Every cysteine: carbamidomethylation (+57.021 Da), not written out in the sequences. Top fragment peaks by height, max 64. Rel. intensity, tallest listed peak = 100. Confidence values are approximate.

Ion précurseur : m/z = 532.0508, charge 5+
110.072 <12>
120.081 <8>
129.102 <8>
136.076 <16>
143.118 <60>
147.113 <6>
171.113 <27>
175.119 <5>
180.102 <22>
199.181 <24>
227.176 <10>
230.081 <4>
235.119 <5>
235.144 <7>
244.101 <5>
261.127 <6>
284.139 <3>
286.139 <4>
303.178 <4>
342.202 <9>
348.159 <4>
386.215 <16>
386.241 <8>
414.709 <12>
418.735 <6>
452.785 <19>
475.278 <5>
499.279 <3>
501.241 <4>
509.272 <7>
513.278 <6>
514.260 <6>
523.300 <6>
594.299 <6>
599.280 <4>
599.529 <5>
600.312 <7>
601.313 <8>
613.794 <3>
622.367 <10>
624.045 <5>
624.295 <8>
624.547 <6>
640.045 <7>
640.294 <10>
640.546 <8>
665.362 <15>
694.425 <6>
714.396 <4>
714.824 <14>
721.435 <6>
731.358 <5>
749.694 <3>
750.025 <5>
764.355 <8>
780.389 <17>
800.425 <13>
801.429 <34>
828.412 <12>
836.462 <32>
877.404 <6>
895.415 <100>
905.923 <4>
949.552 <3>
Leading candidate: VYM[Oxidation]GHGGKPWVSDFNHPHYQAGR
Confidence: 0.90
Molecular formula: C120H166N36O32S | Calculated monoisotopic mass: 2655.2190 Da | Bond coverage: 10 of 22 | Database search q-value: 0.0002 | Order not fixed by the main ion series: V1-M3, G4-K8, P9-W10, S12-D13, F14-H16, Y19-Q20, A21-G22
Peaks accounted for: imm. H 110.072, imm. F 120.081, imm. Y 136.076, y1 175.119, a2 235.144, y3 303.178, y7^2+ 414.709, y5 594.299, y10^2+ 613.794, y12^2+ 714.824, y6 731.358, y20^3+ 749.694, y20^3+ M+1 750.025, y13^2+ 764.355, y7 828.412, y15^2+ 905.923
Looks chimeric with: IM[Oxidation]SIVDPNR (2+, m/z 530.78): b2 261.127, b3 348.159, y3 386.215, y4 501.241, y5 600.312, y7 800.425

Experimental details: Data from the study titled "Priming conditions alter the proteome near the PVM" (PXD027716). Material from Mus musculus was analysed. Digest: trypsin. MS2 spectra: HCD, acquired on Q Exactive HF.